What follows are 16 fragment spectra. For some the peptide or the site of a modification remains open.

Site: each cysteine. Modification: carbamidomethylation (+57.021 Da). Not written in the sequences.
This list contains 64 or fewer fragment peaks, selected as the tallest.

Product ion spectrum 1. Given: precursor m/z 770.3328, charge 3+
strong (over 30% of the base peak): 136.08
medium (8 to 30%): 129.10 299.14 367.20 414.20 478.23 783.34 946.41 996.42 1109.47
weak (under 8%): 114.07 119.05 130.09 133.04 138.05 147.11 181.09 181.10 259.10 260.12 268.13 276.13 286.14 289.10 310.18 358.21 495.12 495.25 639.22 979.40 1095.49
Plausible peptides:
1. ISNMQPEDEGVYYCQQGYK (confidence 90%)
Peak annotations: 129.10 y1-H2O, 130.09 y1-NH3, 133.04 Imm-C(cam), 136.08 Imm-Y, 147.11 y1, 268.13 internal-EGV-H2O, 286.14 internal-EGV, 289.10 internal-CQ, 310.18 y2, 367.20 y3, 478.23 y4-NH3, 495.25 y4, 783.34 y6, 946.41 y7, 1109.47 y8

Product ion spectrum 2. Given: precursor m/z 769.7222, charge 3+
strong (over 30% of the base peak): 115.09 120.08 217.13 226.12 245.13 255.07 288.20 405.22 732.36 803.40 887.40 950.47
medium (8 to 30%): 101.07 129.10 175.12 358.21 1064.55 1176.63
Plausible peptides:
1. KSCAASGPQPFLLFANSQDIR (confidence 90%)
Peak annotations: 101.07 Imm-Q, 120.08 Imm-F, 175.12 y1, 217.13 internal-PF-CO, 226.12 internal-PQ, 245.13 internal-PF, 288.20 y2, 358.21 internal-PFL, 732.36 y6, 803.40 y7, 887.40 b9, 950.47 y8, 1176.63 y10

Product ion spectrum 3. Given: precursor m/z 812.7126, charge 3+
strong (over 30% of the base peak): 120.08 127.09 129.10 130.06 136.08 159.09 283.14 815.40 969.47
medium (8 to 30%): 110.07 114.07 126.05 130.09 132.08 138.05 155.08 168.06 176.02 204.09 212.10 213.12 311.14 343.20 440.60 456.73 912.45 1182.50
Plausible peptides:
1. YFENGKDVNDWVGPPNNNGATK (confidence 60%)
Peak annotations: 120.08 Imm-F, 127.09 internal-GP-CO, 129.10 y1-H2O, 130.09 y1-NH3, 136.08 Imm-Y, 155.08 internal-GP, 159.09 Imm-W, 212.10 internal-PN, 283.14 a2, 311.14 b2, 343.20 internal-KDV, 456.73 y9++, 815.40 y8, 912.45 y9, 969.47 y10, 1182.50 b10

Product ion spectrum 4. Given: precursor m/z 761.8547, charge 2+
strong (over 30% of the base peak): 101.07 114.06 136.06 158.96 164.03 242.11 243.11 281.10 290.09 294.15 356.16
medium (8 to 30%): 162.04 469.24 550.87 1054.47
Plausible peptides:
1. (+42.01)-AQNLTSSEQEVM(+15.99)K (confidence 90%)
Peak annotations: 101.07 Imm-Q, 114.06 b1, 242.11 b2, 243.11 internal-QN, 294.15 y2, 356.16 b3, 469.24 b4, 1054.47 y9

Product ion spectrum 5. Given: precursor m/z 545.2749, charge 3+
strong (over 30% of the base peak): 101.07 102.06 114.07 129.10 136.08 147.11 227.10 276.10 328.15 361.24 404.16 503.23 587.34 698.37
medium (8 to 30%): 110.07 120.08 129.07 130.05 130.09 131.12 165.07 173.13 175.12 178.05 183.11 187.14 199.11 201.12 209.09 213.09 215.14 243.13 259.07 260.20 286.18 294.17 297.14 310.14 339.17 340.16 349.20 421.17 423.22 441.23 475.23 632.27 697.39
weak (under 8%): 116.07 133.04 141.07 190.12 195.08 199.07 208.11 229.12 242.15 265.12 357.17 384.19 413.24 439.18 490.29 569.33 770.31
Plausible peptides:
1. M(+15.99)QQVESSLQPETLK (confidence 99%)
Peak annotations: 101.07 Imm-Q, 102.06 Imm-E, 129.10 y1-H2O, 130.09 y1-NH3, 147.11 y1, 173.13 internal-SL-CO, 183.11 internal-SL-H2O, 187.14 internal-TL-CO, 199.11 internal-PE-CO, 201.12 internal-SL, 209.09 internal-PE-H2O, 215.14 internal-TL, 227.10 internal-PE, 229.12 internal-VE, 242.15 internal-LQ, 259.07 b2-NH3, 260.20 y2, 276.10 b2, 294.17 y5++, 310.14 internal-PET-H2O, 328.15 internal-PET, 339.17 internal-QVE-H2O, 340.16 b3-CH4SO, 349.20 y6-H2O++, 357.17 internal-QVE, 361.24 y3, 404.16 b3, 441.23 internal-PETL, 475.23 a4, 490.29 y4, 503.23 b4, 569.33 y5-H2O, 587.34 y5, 632.27 b5, 697.39 y6-H2O, 698.37 y6-NH3

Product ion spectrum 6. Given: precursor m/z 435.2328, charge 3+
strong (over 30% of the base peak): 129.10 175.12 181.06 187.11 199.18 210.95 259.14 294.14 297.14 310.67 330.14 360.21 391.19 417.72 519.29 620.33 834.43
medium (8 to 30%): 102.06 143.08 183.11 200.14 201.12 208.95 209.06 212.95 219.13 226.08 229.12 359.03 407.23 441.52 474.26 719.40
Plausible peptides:
1. ENIIDVTKTDR (confidence 99%)
Peak annotations: 102.06 a1, 175.12 y1, 183.11 internal-VT-H2O, 201.12 internal-VT, 226.08 b2-H2O, 229.12 internal-ID, 310.67 y5++, 360.21 y6++, 391.19 y3, 417.72 y7++, 474.26 y8++, 519.29 y4, 620.33 y5, 719.40 y6, 834.43 y7

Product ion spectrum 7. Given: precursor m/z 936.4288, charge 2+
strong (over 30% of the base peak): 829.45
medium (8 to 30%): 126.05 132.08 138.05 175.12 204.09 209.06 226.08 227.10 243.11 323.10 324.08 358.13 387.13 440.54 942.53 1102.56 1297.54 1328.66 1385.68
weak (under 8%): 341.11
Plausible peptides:
1. NQDEGPECIPQTQTVR (confidence 99%)
Peak annotations: 175.12 y1, 226.08 b2-NH3, 227.10 internal-PE, 243.11 b2, 341.11 b3-NH3, 358.13 b3, 387.13 internal-PEC, 829.45 y7, 942.53 y8, 1102.56 y9, 1328.66 y11, 1385.68 y12

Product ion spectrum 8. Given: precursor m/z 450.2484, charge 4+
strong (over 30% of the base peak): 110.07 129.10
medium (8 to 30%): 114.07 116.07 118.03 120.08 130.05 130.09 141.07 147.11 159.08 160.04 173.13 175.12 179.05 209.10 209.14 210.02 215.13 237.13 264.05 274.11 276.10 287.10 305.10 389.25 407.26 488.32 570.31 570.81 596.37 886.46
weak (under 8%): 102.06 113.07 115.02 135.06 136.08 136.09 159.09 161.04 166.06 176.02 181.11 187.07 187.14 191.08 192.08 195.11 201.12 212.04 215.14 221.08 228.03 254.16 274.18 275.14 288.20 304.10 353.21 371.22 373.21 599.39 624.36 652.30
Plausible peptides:
1. AHVTLHPRPEGDVTLR (confidence 90%)
Peak annotations: 102.06 Imm-E, 110.07 Imm-H, 175.12 y1, 181.11 a2, 209.10 b2, 288.20 y2, 389.25 y3, 488.32 y4, 570.31 y10++, 570.81 y10++ iso1, 652.30 internal-PRPEGD, 886.46 y8

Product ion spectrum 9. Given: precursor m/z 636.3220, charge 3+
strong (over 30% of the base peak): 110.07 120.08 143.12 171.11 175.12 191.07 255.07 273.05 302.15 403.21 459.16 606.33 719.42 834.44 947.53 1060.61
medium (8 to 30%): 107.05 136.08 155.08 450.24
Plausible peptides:
1. VADYM(+15.99)NHLIDIGVAGFR (confidence 98%)
Peak annotations: 110.07 Imm-H, 120.08 Imm-F, 136.08 Imm-Y, 143.12 a2, 171.11 b2, 175.12 y1, 450.24 y4, 606.33 y6, 719.42 y7, 834.44 y8, 947.53 y9, 1060.61 y10

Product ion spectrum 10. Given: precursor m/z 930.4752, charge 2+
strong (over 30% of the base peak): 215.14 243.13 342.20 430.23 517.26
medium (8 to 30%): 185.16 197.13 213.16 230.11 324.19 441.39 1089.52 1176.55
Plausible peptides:
1. EIVLTQSPTTMAASPGEK (confidence 90%)
Peak annotations: 185.16 internal-IV-CO, 213.16 internal-IV, 215.14 a2, 230.11 internal-TQ, 243.13 b2, 324.19 b3-H2O, 342.20 b3, 430.23 y4, 517.26 y5, 1089.52 y11, 1176.55 y12

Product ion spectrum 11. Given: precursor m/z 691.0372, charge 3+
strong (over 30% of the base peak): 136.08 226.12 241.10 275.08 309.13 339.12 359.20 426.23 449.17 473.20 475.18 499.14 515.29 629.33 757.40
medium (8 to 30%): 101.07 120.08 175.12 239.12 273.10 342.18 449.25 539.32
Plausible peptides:
1. SPQLLIYNANSLQNGVPSR (confidence 90%)
Peak annotations: 101.07 Imm-Q, 136.08 Imm-Y, 175.12 y1, 226.12 internal-PQ, 342.18 y3-NH3, 359.20 y3, 426.23 b4, 515.29 y5, 539.32 b5, 629.33 y6, 757.40 y7

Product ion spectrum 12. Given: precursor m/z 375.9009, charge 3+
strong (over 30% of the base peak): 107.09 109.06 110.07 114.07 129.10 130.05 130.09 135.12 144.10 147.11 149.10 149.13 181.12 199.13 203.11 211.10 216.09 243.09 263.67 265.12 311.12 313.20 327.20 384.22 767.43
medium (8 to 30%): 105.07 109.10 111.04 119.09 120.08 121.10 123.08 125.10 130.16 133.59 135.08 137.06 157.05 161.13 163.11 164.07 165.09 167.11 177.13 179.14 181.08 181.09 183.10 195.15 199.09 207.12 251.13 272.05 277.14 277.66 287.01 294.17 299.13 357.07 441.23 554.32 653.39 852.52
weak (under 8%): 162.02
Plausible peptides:
1. HRFLVNLVK (confidence 99%)
Peak annotations: 110.07 Imm-H, 120.08 Imm-F, 129.10 y1-H2O, 130.09 y1-NH3, 147.11 y1, 277.14 b2-NH3, 277.66 b4++, 294.17 b2, 327.20 b5++, 384.22 b6++, 441.23 b3, 554.32 b4, 653.39 b5, 767.43 b6

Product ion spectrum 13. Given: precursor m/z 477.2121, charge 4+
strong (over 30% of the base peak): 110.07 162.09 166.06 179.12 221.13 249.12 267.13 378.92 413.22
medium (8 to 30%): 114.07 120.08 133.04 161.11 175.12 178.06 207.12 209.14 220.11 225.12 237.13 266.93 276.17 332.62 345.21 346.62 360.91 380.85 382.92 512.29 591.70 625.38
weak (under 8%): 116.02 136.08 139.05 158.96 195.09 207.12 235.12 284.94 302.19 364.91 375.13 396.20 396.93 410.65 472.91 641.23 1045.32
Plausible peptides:
1. VHCCPHGASCDLVHTR (confidence 90%)
Peak annotations: 110.07 Imm-H, 133.04 Imm-C(cam), 175.12 y1, 207.12 y3++, 209.14 a2, 237.13 b2, 276.17 y2, 396.20 y3-NH3, 413.22 y3, 512.29 y4, 625.38 y5, 641.23 b11++

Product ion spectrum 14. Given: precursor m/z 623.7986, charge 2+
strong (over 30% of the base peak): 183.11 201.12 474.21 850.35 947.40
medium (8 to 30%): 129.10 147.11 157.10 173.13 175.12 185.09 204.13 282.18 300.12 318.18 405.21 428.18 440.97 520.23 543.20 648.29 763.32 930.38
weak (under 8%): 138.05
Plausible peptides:
1. LSVPSDQDSNGK (confidence 99%)
Peak annotations: 129.10 y1-H2O, 147.11 y1, 157.10 internal-PS-CO, 173.13 a2, 183.11 b2-H2O, 185.09 internal-PS, 201.12 b2, 204.13 y2, 282.18 b3-H2O, 300.12 internal-PSD, 318.18 y3, 405.21 y4, 428.18 internal-PSDQ, 474.21 y9++, 520.23 y5, 543.20 internal-PSDQD, 648.29 y6, 763.32 y7, 850.35 y8, 930.38 y9-NH3, 947.40 y9

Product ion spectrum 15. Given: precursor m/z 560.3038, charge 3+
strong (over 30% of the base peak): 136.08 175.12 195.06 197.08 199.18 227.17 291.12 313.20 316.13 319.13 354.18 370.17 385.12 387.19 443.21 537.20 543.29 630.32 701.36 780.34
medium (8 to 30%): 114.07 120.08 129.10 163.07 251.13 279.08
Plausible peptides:
1. LLIYSTSSLASGVPDR (confidence 90%)
Peak annotations: 136.08 Imm-Y, 175.12 y1, 199.18 a2, 227.17 b2, 370.17 y3-NH3, 387.19 y3, 543.29 y5, 630.32 y6, 701.36 y7

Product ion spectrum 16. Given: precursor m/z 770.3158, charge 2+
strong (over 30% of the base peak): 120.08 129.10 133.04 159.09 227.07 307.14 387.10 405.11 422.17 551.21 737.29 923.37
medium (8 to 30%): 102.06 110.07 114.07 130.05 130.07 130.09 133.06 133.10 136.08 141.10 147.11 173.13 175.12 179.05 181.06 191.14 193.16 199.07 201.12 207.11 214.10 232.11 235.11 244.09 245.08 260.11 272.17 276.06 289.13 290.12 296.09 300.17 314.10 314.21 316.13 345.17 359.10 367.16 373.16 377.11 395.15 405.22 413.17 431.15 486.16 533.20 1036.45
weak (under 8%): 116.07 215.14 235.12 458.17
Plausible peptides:
1. EDCVLWWEDCK (confidence 99%)
Peak annotations: 102.06 a1, 129.10 y1-H2O, 130.09 y1-NH3, 133.04 Imm-C(cam), 147.11 y1, 159.09 Imm-W, 227.07 b2-H2O, 232.11 internal-CV-CO, 245.08 b2, 260.11 internal-CV, 272.17 internal-LW-CO, 276.06 internal-DC, 289.13 y2-H2O, 290.12 y2-NH3, 300.17 internal-LW, 307.14 y2, 316.13 internal-WE, 345.17 internal-WW-CO, 373.16 internal-WW, 377.11 a3, 387.10 b3-H2O, 405.11 b3, 422.17 y3, 431.15 internal-WED, 486.16 b4-H2O, 533.20 y4-H2O, 551.21 y4, 737.29 y5, 923.37 y6, 1036.45 y7

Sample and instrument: The sample was prepared from Rattus norvegicus. Proteins were cut into peptides with trypsin.